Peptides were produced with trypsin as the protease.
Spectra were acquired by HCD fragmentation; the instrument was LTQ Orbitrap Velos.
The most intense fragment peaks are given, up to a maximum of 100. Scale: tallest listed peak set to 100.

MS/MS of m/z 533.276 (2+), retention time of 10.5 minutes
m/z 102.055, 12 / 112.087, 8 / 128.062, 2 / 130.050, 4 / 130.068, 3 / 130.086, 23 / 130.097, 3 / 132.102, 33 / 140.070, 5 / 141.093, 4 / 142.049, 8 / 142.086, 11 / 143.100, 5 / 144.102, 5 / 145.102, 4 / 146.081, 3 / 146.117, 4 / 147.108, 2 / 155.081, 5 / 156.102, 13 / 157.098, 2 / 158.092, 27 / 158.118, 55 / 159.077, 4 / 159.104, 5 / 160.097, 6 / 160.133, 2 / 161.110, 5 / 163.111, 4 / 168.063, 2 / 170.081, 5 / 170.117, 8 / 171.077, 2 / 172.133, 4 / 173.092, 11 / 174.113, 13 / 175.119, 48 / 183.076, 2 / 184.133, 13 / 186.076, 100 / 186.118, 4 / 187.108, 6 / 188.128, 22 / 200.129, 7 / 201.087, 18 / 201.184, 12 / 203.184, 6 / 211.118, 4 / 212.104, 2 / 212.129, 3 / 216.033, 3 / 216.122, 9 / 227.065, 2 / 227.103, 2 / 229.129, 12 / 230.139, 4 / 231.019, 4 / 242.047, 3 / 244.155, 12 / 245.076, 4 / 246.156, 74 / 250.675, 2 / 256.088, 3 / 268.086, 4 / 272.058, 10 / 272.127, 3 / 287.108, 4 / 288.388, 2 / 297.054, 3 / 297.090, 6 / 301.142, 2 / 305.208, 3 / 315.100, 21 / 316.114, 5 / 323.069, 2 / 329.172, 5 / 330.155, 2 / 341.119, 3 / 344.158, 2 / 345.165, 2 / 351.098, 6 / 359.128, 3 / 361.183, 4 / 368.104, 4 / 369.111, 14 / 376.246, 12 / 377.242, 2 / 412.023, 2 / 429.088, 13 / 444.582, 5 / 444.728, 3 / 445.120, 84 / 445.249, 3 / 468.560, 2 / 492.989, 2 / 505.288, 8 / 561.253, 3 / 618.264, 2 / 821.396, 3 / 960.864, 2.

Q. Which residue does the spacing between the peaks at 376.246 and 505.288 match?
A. Peak-to-peak difference 129.042; matches glutamate (E), residue mass 129.043.

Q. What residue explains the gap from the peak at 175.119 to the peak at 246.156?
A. For a gap of 71.037, the match is alanine (A), with residue mass 71.037.

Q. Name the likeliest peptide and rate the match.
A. (+304.21)-AEAEDAR
Probability: 99%
Competing matches: none found

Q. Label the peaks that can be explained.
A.
246.156: y2
175.119: y1
158.092: y1-NH3
376.246: b1
229.129: y2-NH3
102.055: imm. E
112.087: imm. R-NH3
505.288: b2
316.114: int. AED
361.183: y3
561.253: y5
272.127: y5-H2O++
305.208: cleaved tag
344.158: y3-NH3
377.242: b1 M+1

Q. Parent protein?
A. C-Jun-amino-terminal kinase-interacting protein 4 (Spag9, A0A0G2K6E8, Rattus norvegicus), residues 482 to 488.

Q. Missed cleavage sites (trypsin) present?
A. None.